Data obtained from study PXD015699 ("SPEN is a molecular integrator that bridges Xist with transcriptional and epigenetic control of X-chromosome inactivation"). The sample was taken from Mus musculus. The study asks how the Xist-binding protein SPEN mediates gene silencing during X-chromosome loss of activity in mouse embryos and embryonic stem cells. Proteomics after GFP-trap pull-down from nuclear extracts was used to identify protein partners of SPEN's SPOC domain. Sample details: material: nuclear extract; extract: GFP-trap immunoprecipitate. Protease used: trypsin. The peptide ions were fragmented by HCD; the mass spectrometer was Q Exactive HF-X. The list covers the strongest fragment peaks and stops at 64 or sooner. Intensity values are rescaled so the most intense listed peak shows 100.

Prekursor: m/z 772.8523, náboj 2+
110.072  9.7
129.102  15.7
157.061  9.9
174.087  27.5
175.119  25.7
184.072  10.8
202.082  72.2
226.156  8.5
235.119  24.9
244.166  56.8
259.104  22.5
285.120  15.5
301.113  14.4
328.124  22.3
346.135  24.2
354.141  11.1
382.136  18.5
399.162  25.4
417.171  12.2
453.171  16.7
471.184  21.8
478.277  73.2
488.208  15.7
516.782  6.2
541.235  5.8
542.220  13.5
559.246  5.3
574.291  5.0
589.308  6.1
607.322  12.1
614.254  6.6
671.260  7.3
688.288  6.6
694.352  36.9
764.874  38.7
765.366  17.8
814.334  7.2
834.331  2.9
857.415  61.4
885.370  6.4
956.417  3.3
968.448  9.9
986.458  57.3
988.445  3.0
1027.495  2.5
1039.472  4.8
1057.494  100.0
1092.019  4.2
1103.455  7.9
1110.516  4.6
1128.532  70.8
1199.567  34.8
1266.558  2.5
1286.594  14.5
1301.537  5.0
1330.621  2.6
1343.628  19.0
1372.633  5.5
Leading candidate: NSGSAAAEYSEPHPK
ID confidence: confident
Other candidates: n/a
Calculated monoisotopic mass: 1543.6903 Da; Precursor mass error: -0.2 ppm; Matched intensity: 80%; Bonds covered: 11 of 14; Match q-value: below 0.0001; Source protein: Zinc finger protein 217 (Zfp217, Q3U0X6); Position in protein: 897-911; Neutral mass: 1543.690 Da
Assignments: y9 at 1057.494; y4 at 478.277; b2 at 202.082; y10 at 1128.532; y7 at 857.415; y8 at 986.458; y2 at 244.166; y6 at 694.352; y11 at 1199.567; a2 at 174.087; b5-H2O at 399.162; int. PH at 235.119; b4 at 346.135; b3 at 259.104; b4-H2O at 328.124; b6-NH3 at 471.184; y13 at 1343.628; b6 at 488.208; y1-H2O at 129.102; y12 at 1286.594; b7-NH3 at 542.220; b5 at 417.171; y5 at 607.322; b2-H2O at 184.072; y8-H2O at 968.448; immonium H at 110.072; y2-H2O at 226.156; b8-NH3 at 671.260; b8 at 688.288; y5-H2O at 589.308; b7-H2O at 541.235; b7 at 559.246; b13 at 1301.537; y10-H2O at 1110.516; b9-NH3 at 834.331